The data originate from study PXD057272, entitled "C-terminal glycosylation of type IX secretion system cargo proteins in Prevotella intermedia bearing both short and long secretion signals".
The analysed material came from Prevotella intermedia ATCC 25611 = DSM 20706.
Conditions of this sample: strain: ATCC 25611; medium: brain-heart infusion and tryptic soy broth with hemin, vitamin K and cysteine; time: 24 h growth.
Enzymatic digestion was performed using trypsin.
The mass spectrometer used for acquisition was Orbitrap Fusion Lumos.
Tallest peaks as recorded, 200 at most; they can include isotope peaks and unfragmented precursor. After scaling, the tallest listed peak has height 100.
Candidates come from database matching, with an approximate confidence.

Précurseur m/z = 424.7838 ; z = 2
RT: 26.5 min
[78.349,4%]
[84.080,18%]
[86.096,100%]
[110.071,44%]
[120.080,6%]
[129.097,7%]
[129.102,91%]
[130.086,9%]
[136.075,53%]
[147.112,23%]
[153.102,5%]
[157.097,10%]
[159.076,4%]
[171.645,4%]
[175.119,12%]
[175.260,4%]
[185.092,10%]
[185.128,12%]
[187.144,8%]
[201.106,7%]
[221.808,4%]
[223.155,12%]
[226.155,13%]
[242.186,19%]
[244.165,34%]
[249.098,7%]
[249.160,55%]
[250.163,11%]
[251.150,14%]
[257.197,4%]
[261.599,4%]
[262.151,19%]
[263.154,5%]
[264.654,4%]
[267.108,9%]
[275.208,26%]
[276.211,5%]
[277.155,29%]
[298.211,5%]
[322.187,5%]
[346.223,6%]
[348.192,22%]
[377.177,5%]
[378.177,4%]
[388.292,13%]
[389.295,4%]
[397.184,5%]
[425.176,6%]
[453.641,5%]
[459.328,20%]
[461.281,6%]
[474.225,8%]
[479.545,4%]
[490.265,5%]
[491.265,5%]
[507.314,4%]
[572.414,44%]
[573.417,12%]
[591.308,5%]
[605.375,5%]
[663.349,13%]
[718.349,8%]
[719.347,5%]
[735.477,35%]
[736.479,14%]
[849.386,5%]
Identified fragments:
- 84.080: Imm-K-NH3
- 86.096: Imm-L/I
- 129.102: y1-H2O
- 130.086: y1-NH3
- 136.075: Imm-Y
- 147.112: y1
- 185.128: int. LA
- 242.186: int. LK
- 249.160: a2
- 250.163: a2+i
- 257.197: y2-H2O
- 275.208: y2
- 276.211: y2+i
- 277.155: b2
- 298.211: int. LAL
- 348.192: int. YLA
- 388.292: y3
- 389.295: y3+i
- 459.328: y4
- 461.281: b4
- 572.414: y5
- 573.417: y5+i
- 735.477: y6
- 736.479: y6+i
Best candidate: IYLALKK
Conf.: confident, 99%
Monoisotopic mass: 847.5531 Da
Error: -0.1 ppm
Bonds covered: 6 of 6
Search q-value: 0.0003